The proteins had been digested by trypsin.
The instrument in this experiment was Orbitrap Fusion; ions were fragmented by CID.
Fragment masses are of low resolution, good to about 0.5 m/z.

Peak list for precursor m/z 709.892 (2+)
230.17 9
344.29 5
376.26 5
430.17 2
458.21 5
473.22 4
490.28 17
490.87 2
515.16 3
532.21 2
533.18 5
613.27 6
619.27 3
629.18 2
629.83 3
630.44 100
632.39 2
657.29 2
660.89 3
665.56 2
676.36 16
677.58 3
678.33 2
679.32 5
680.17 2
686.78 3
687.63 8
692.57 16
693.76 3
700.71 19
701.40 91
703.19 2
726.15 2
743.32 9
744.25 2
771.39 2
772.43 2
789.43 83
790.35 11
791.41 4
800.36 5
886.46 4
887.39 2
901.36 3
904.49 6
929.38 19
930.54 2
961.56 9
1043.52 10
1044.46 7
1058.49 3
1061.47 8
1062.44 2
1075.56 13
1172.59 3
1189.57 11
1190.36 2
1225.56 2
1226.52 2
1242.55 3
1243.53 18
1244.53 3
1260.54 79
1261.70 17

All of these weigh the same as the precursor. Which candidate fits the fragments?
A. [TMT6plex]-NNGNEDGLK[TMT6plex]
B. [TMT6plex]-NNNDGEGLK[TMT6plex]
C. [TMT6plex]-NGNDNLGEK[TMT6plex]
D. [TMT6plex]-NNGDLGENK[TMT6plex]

D.

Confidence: 0.99
Fragment assignments:
| m/z | ion |
|---|---|
| 376.26 | y1 |
| 490.28 | y2 |
| 619.27 | y3 |
| 676.36 | y4 |
| 789.43 | y5 |
| 904.49 | y6 |
| 961.56 | y7 |
| 1075.56 | y8 |
| 344.29 | b1 |
| 458.21 | b2 |
| 515.16 | b3 |
| 630.44 | b4 |
| 743.32 | b5 |
| 800.36 | b6 |
| 929.38 | b7 |
| 1043.52 | b8 |
| 473.22 | y2-NH3 |
| 886.46 | y6-H2O |
| 1058.49 | y8-NH3 |
| 613.27 | b4-NH3 |
| 901.36 | a7 |
| 700.71 | precursor-H2O²⁺ |
| 744.25 | b5 iso1 |
| 790.35 | y5 iso1 |
| 930.54 | b7 iso1 |
| 1044.46 | b8 iso1 |